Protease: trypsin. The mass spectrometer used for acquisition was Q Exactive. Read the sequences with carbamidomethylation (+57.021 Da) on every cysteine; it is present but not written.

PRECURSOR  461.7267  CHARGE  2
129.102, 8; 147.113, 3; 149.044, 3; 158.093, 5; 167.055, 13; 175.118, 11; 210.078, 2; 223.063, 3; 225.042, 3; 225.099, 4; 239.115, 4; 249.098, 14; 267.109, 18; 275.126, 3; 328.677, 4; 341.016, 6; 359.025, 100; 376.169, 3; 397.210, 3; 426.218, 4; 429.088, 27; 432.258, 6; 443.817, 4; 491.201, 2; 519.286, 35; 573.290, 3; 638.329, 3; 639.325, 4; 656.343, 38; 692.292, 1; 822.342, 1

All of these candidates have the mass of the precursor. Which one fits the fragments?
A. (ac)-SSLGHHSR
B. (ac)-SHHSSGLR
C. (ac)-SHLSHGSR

(ac)-SHHSSGLR, option B.

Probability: 0.99
Peak annotations: 175.118 y1, 432.258 y4, 519.286 y5, 656.343 y6, 328.677 y6++, 397.210 y7++, 267.109 b2, 491.201 b4, 158.093 y1-NH3, 638.329 y6-H2O, 639.325 y6-NH3, 249.098 b2-H2O, 239.115 a2, 376.169 a3, 225.099 int HS, 275.126 int HH